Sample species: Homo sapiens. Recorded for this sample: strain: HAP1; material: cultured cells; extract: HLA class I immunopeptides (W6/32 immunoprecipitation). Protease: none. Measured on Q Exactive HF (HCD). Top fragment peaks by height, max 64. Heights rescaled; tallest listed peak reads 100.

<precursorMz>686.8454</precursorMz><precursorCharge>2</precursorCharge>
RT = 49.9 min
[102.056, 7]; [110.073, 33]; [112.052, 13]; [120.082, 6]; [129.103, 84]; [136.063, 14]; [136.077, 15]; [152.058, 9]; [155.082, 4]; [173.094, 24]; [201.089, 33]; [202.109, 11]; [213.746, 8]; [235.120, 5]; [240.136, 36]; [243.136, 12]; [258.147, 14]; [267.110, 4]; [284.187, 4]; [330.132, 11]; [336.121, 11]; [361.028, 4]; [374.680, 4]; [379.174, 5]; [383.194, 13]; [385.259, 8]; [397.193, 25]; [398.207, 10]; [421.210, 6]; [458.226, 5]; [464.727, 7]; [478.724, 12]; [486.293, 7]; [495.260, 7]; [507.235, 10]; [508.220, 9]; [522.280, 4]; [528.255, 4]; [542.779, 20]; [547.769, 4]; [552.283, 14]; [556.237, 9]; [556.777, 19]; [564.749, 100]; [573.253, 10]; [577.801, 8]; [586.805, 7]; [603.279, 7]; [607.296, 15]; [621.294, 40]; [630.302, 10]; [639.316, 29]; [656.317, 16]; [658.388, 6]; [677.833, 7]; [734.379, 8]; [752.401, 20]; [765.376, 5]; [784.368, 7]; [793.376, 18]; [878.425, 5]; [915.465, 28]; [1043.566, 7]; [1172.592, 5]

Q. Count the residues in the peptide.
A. Peptide length = 12 residues.

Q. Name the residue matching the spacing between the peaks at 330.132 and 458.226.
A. Difference 128.094, in line with lysine (K) (residue mass 128.095).

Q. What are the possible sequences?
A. {"AEEKYISGPHEL": "confident"}

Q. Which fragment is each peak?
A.
- 398.207: y3 +HEL
- 495.260: y4 +P
- 552.283: y5 +G
- 639.316: y6 +S
- 752.401: y7 +I
- 915.465: y8 +Y
- 1043.566: y9 +K
- 522.280: y9++
- 586.805: y10++ +E
- 201.089: b2 +AE
- 330.132: b3 +E
- 458.226: b4 +K
- 621.294: b5 +Y
- 734.379: b6 +I
- 878.425: b8 +SG
- 556.777: b10++ +PH
- 243.136: y2-H2O
- 577.801: y10-H2O++
- 603.279: b5-H2O
- 547.769: b10-H2O++
- 173.094: a2
- 240.136: internal ISG-H2O
- 258.147: internal ISG
- 379.174: internal SGPH
- 421.210: internal EKY
- 102.056: immonium E
- 110.073: immonium H
- 136.077: immonium Y

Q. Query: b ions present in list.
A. b2, b3, b4, b5, b6, b8 and b10.

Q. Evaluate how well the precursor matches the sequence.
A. +6.7 ppm, based on a calculated m/z of 686.8408.

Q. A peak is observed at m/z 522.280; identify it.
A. Identity of m/z 522.280: y9++ - the last 9 residues (KYISGPHEL), charge 2+.

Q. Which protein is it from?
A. Centromere protein F (CENPF, P49454), residues 1268 to 1279.